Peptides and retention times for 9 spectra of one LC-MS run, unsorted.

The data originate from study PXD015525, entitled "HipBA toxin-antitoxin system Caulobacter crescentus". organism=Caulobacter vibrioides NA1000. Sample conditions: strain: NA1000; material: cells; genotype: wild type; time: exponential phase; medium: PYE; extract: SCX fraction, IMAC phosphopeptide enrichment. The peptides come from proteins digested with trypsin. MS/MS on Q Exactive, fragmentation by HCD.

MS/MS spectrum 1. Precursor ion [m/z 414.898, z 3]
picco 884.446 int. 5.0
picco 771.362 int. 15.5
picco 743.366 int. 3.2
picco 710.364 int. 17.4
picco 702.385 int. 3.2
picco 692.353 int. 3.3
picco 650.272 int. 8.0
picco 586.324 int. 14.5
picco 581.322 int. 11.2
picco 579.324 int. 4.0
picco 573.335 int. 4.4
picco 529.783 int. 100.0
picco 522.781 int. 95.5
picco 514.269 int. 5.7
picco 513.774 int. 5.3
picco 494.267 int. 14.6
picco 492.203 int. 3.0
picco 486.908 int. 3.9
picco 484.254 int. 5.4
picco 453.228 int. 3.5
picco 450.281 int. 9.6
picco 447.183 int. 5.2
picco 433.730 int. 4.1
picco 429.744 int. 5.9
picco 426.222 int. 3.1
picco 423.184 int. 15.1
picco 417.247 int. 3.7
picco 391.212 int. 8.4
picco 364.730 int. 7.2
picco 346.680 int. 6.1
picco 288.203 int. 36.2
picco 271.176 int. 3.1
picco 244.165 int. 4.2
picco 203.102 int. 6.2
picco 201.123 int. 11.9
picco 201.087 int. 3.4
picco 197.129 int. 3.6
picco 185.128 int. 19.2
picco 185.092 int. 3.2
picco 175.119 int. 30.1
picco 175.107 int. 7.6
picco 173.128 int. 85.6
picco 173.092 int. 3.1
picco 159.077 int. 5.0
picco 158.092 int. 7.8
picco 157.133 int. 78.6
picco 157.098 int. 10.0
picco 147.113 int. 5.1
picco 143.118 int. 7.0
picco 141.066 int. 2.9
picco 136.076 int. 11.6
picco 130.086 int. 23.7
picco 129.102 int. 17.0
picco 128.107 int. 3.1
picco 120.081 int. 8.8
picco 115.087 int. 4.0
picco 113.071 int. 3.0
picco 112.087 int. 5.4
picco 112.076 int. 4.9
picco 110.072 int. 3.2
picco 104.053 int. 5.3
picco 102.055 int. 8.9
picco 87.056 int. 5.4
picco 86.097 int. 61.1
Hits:
#1 ALAEREGVEIR 99%
Annotation: 175.119 y1 | 288.203 y2 | 417.247 y3 | 573.335 y5 | 702.385 y6 | 429.744 y7 2+ | 494.267 y8 2+ | 529.783 y9 2+ | 586.324 y10 2+ | 185.128 b2 | 158.092 y1-NH3 | 271.176 y2-NH3 | 157.133 a2 | 129.102 internal GV-CO | 157.098 internal GV | 173.092 internal AE-CO | 201.087 internal AE | 86.097 imm. L/I | 102.055 imm. E | 112.087 imm. R-NH3
Recorded at 15.8 min

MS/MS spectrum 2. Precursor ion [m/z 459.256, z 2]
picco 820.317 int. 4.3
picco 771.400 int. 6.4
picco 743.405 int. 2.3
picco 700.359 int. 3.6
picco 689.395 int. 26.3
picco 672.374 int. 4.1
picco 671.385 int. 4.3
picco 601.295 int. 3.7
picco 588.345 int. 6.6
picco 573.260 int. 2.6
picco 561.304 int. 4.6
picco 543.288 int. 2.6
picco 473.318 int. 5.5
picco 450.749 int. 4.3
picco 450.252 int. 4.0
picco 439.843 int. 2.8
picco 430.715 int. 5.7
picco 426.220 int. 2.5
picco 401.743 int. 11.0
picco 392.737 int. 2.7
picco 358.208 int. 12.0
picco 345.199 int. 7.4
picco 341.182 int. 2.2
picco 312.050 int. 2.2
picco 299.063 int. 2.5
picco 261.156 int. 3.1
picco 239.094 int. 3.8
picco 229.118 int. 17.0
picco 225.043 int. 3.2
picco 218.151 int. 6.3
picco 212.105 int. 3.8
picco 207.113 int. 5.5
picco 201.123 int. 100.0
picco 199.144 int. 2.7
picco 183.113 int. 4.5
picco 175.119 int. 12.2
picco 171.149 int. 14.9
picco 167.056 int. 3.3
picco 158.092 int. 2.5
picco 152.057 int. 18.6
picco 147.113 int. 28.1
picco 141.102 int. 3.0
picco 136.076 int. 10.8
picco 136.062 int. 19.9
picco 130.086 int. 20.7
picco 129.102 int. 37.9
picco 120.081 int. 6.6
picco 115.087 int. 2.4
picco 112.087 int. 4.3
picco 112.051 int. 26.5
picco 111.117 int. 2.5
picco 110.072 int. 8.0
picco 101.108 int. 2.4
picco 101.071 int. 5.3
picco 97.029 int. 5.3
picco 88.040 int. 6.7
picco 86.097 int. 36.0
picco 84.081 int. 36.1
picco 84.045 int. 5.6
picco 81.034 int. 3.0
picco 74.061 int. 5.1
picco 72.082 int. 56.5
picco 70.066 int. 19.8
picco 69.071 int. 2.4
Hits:
#1 DLTDRVAK 99%
Annotation: 147.113 y1 | 218.151 y2 | 473.318 y4 | 588.345 y5 | 689.395 y6 | 345.199 y6 2+ | 401.743 y7 2+ | 229.118 b2 | 601.295 b5 | 700.359 b6 | 771.400 b7 | 129.102 y1-H2O | 130.086 y1-NH3 | 671.385 y6-H2O | 672.374 y6-NH3 | 392.737 y7-H2O 2+ | 88.040 a1 | 201.123 a2 | 743.405 a7 | 450.252 p-H2O 2+ | 450.749 p-NH3 2+ | 72.082 imm. V | 74.061 imm. T | 84.081 imm. K-NH3 | 86.097 imm. L/I | 101.108 imm. K | 112.087 imm. R-NH3
Recorded at 13.0 min

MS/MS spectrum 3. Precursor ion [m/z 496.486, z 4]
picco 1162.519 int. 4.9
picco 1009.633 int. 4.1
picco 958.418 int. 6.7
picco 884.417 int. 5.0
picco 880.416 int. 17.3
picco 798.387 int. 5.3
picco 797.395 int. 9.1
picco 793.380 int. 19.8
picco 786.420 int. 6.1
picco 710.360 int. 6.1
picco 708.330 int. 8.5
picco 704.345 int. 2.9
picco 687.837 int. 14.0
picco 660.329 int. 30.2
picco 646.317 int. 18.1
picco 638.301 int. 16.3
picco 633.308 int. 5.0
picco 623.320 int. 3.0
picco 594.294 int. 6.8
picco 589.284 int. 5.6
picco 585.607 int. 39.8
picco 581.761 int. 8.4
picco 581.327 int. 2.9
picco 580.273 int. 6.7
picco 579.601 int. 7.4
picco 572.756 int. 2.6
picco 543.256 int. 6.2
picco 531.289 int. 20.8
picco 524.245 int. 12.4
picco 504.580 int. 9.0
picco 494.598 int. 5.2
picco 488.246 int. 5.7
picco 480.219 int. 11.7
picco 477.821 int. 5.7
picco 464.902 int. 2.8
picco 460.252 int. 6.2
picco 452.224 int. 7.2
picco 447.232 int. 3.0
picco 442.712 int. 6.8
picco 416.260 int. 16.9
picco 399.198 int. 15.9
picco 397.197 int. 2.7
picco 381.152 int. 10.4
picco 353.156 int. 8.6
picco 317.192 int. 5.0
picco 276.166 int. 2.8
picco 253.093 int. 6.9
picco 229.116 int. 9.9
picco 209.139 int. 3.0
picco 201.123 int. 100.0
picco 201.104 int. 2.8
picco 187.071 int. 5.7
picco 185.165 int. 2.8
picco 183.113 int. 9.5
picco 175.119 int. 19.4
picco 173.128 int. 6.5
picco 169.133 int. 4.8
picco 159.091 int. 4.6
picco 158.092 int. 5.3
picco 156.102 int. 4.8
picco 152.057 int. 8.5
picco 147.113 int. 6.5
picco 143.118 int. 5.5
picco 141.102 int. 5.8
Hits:
#1 DLGADHVIDYSHEDVAAR 99%
Annotation: 175.119 y1 | 317.192 y3 | 416.260 y4 | 531.289 y5 | 660.329 y6 | 797.395 y7 | 399.198 y7 2+ | 884.417 y8 | 442.712 y8 2+ | 524.245 y9 2+ | 1162.519 y10 | 581.761 y10 2+ | 638.301 y11 2+ | 687.837 y12 2+ | 504.580 y13 3+ | 585.607 y16 3+ | 229.116 b2 | 708.330 b7 | 158.092 y1-NH3 | 572.756 y10-H2O 2+ | 201.123 a2 | 187.071 internal AD | 253.093 internal DH | 381.152 internal GADH
Recorded at 19.9 min

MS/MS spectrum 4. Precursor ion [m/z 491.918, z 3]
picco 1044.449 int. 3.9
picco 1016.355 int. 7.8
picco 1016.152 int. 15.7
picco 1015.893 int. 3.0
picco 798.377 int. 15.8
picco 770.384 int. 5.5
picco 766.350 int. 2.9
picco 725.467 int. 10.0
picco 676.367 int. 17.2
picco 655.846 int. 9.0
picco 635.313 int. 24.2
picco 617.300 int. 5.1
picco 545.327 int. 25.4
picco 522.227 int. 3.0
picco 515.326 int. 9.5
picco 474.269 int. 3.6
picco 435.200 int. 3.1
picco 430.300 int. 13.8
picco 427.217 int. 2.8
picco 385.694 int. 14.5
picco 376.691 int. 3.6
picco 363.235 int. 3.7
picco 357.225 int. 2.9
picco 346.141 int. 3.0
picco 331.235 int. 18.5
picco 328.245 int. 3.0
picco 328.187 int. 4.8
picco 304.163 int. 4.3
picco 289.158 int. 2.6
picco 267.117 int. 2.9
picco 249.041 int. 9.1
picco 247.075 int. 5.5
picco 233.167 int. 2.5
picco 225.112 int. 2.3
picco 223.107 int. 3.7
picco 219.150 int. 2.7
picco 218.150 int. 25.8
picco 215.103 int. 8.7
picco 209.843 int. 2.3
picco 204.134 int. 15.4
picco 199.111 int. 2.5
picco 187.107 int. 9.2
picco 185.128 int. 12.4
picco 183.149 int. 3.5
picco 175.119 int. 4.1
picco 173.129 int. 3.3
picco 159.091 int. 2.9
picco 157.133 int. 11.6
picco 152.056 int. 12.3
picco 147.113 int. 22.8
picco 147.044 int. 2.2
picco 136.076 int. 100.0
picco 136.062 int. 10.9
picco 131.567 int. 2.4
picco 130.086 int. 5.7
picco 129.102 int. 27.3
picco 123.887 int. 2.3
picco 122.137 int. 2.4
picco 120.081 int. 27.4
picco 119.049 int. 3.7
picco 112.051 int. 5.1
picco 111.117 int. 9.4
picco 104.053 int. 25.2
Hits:
#1 YDRLSYMDVLAK 99%
Annotation: 147.113 y1 | 218.150 y2 | 331.235 y3 | 430.300 y4 | 545.327 y5 | 676.367 y6 | 655.846 y11 2+ | 435.200 b3 | 635.313 b5 | 798.377 b6 | 1044.449 b8 | 129.102 y1-H2O | 130.086 y1-NH3 | 617.300 b5-H2O | 770.384 a6 | 157.133 internal LA-CO | 185.128 internal LA | 187.107 internal DV-CO | 215.103 internal DV | 247.075 internal MD | 328.187 internal DVL | 346.141 internal MDV | 357.225 internal RLS | 104.053 imm. M | 136.076 imm. Y
Recorded at 24.5 min

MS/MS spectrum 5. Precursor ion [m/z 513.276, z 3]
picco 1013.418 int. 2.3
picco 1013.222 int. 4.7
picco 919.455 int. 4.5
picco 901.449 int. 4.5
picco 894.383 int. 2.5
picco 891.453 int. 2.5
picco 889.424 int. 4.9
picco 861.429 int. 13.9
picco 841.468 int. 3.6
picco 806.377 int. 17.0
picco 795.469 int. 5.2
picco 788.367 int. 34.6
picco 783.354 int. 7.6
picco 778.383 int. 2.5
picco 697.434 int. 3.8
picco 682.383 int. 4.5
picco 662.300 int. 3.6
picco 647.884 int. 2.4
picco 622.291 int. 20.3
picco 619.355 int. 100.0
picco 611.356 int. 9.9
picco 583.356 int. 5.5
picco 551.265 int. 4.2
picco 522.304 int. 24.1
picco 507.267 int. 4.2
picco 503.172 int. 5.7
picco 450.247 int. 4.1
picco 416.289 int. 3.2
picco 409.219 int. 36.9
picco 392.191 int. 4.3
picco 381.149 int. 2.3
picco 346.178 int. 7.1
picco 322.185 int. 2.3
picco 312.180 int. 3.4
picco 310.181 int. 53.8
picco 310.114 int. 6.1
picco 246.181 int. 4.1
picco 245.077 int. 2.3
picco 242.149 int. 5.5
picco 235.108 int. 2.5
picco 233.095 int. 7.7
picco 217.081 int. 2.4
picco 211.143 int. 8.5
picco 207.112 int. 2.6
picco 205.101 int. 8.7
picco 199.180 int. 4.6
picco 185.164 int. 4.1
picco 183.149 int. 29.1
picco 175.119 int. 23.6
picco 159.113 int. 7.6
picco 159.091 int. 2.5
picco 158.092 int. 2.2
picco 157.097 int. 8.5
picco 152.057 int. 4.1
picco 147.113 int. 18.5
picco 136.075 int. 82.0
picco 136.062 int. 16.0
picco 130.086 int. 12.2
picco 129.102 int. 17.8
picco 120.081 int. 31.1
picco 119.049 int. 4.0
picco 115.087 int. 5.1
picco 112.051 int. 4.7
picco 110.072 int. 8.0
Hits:
#1 LQAHGDPSIPISFR 99%
Annotation: 175.119 y1 | 322.185 y2 | 409.219 y3 | 522.304 y4 | 619.355 y5 | 310.181 y5 2+ | 242.149 b2 | 450.247 b4 | 507.267 b5 | 622.291 b6 | 806.377 b8 | 919.455 b9 | 158.092 y1-NH3 | 392.191 y3-NH3 | 788.367 b8-H2O | 901.449 b9-H2O | 778.383 a8 | 183.149 internal IP-CO | 207.112 internal SF-CO | 211.143 internal IP | 235.108 internal SF | 310.114 internal HGD | 381.149 internal AHGD | 110.072 imm. H | 120.081 imm. F
Recorded at 22.6 min

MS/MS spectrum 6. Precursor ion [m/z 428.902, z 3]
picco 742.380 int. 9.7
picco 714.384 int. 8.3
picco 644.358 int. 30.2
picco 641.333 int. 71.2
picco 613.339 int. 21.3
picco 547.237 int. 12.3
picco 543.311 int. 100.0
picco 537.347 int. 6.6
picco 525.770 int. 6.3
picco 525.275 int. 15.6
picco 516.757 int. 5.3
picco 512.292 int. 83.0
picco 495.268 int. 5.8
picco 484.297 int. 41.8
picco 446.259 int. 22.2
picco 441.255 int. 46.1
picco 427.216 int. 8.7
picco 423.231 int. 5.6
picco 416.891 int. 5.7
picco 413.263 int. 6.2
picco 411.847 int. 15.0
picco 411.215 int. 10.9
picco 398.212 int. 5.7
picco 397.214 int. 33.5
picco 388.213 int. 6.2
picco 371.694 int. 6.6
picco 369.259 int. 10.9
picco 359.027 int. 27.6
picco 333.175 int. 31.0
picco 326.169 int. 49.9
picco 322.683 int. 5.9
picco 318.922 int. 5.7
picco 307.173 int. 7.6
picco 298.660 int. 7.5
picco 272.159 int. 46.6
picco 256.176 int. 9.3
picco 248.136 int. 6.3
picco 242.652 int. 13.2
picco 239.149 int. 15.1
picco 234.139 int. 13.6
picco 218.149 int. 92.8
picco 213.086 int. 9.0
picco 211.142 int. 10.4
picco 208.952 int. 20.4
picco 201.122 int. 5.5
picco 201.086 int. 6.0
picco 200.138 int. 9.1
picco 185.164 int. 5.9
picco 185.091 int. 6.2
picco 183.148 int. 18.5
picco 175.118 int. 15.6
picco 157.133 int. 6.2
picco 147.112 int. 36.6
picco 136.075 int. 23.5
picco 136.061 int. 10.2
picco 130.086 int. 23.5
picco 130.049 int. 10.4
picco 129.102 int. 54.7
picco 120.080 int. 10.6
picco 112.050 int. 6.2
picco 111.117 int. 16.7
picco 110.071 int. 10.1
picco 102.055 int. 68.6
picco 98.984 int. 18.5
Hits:
#1 VRANAETPLDAK 99%
Annotation: 147.112 y1 | 218.149 y2 | 333.175 y3 | 446.259 y4 | 543.311 y5 | 272.159 y5 2+ | 644.358 y6 | 322.683 y6 2+ | 256.176 b2 | 441.255 b4 | 512.292 b5 | 641.333 b6 | 742.380 b7 | 371.694 b7 2+ | 129.102 y1-H2O | 130.086 y1-NH3 | 200.138 y2-H2O | 201.122 y2-NH3 | 239.149 b2-NH3 | 120.080 b2-NH3 2+ | 495.268 b5-NH3 | 248.136 b5-NH3 2+ | 411.215 b8-H2O 2+ | 525.275 b10-H2O 2+ | 413.263 a4 | 484.297 a5 | 613.339 a6 | 714.384 a7 | 183.148 internal PL-CO | 201.086 internal AE | 211.142 internal PL | 326.169 internal PLD | 427.216 internal TPLD | 102.055 imm. E
Recorded at 13.6 min

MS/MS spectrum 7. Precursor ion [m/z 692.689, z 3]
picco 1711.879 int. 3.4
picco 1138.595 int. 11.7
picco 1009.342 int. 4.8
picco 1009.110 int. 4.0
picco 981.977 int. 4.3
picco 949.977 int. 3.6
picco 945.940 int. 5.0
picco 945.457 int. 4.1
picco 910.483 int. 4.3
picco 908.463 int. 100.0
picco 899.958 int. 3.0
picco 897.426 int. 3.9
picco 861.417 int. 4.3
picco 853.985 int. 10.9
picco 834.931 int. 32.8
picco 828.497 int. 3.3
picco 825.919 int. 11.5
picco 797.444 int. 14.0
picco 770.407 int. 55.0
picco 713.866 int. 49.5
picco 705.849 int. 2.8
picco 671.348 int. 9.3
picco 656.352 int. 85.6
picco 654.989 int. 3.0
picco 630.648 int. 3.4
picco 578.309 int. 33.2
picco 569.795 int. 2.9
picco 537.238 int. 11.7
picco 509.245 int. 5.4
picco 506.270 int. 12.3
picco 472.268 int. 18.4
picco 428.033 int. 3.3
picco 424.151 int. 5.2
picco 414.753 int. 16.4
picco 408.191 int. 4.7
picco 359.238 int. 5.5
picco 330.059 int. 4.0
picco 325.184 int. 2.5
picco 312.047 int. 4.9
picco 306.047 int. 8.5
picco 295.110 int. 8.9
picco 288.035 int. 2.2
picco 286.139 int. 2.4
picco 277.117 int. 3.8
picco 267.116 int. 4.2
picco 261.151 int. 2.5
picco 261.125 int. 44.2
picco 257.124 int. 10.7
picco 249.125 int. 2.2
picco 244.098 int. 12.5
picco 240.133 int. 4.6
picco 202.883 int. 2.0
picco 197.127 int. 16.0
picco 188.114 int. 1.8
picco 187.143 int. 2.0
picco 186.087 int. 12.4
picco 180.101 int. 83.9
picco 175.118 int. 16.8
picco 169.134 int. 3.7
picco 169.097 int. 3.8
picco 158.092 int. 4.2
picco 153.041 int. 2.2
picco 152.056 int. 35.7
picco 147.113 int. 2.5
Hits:
#1 IM(ox)FEIDGVPDDIAREALR 99%
Annotation: 175.118 y1 | 359.238 y3 | 828.497 y7 | 414.753 y7 2+ | 472.268 y8 2+ | 578.309 y10 2+ | 656.352 y12 2+ | 713.866 y13 2+ | 770.407 y14 2+ | 834.931 y15 2+ | 908.463 y16 2+ | 981.977 y17 2+ | 654.989 y17 3+ | 261.125 b2 | 408.191 b3 | 537.238 b4 | 158.092 y1-NH3 | 569.795 y10-NH3 2+ | 825.919 y15-H2O 2+ | 949.977 y17-CH4SO 2+ | 197.127 b2-CH4SO | 509.245 a4 | 671.348 p-CH4SO 3+ | 249.125 internal FE-CO | 267.116 internal M(ox)F-CO | 277.117 internal FE | 286.139 internal IDG | 295.110 internal M(ox)F | 424.151 internal M(ox)FE
Recorded at 29.1 min

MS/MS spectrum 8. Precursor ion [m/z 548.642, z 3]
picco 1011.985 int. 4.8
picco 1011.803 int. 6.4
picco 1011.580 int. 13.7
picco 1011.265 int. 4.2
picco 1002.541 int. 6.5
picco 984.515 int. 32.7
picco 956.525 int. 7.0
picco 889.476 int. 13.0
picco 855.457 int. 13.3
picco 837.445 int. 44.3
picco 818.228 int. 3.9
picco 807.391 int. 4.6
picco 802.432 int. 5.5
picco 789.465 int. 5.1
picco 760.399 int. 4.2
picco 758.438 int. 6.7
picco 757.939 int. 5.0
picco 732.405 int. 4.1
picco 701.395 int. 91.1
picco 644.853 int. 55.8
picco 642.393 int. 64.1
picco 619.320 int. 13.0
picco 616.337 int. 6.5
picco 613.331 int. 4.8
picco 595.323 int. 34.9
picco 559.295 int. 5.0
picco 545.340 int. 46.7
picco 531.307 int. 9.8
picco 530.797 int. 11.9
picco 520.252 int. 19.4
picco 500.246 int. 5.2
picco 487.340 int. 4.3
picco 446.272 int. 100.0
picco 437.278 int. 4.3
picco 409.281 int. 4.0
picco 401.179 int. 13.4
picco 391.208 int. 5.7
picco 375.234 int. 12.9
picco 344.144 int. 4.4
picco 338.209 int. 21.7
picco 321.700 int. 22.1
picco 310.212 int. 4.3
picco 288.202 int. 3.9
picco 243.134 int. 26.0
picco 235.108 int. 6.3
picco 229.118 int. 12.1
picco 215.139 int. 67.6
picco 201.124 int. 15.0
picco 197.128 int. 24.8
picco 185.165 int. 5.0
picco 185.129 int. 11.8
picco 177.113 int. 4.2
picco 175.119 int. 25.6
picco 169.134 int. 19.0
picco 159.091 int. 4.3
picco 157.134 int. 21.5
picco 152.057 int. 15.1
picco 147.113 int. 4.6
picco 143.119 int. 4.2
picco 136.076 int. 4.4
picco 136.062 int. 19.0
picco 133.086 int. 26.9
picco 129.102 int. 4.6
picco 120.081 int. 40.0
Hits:
#1 ELLVERDFPVASLR 99%
Annotation: 175.119 y1 | 288.202 y2 | 375.234 y3 | 446.272 y4 | 545.340 y5 | 642.393 y6 | 321.700 y6 2+ | 789.465 y7 | 530.797 y9 2+ | 595.323 y10 2+ | 644.853 y11 2+ | 701.395 y12 2+ | 757.939 y13 2+ | 243.134 b2 | 855.457 b7 | 338.209 b3-H2O | 437.278 b4-H2O | 837.445 b7-H2O | 984.515 b8-H2O | 215.139 a2 | 169.134 internal PV-CO | 197.128 internal PV | 201.124 internal SL | 229.118 internal VE | 401.179 internal ERD | 500.246 internal VERD | 120.081 imm. F | 758.438 y13 2+ 13C
Recorded at 26.6 min

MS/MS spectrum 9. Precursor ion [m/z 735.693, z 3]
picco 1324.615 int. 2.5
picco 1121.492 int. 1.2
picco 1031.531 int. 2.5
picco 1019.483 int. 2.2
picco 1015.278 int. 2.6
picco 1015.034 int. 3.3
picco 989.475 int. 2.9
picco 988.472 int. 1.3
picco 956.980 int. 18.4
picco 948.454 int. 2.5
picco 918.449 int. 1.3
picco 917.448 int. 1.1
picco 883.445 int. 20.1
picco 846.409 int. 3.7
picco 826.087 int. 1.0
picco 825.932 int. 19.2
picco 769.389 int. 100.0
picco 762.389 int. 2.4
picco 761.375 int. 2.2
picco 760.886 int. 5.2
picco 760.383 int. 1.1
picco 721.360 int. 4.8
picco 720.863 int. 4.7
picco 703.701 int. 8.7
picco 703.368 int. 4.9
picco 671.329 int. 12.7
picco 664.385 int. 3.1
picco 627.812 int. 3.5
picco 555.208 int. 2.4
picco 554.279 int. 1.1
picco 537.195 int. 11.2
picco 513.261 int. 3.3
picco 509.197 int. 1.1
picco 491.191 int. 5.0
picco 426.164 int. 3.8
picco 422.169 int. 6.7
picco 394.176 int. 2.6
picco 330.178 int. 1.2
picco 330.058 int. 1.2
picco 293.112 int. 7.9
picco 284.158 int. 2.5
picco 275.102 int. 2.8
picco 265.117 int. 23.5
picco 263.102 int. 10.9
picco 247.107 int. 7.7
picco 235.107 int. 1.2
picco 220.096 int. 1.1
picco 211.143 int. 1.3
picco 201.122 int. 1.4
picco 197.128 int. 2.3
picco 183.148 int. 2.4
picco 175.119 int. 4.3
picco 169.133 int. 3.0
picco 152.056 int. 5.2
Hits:
#1 EYFDLPVSFAAGEDRVYAR 99%
Annotation: 175.119 y1 | 664.385 y5 | 554.279 y10 2+ | 627.812 y11 2+ | 671.329 y12 2+ | 720.863 y13 2+ | 769.389 y14 2+ | 825.932 y15 2+ | 883.445 y16 2+ | 956.980 y17 2+ | 293.112 b2 | 555.208 b4 | 762.389 y6-NH3 | 948.454 y8-NH3 | 1019.483 y9-NH3 | 1324.615 y12-NH3 | 760.383 y14-H2O 2+ | 275.102 b2-H2O | 422.169 b3-H2O | 537.195 b4-H2O | 265.117 a2 | 169.133 internal PV-CO | 183.148 internal LP-CO | 197.128 internal PV | 211.143 internal LP | 235.107 internal SF | 263.102 internal FD | 284.158 internal PVS | 426.164 internal YFD | 721.360 y13 2+ 13C
Recorded at 29.1 min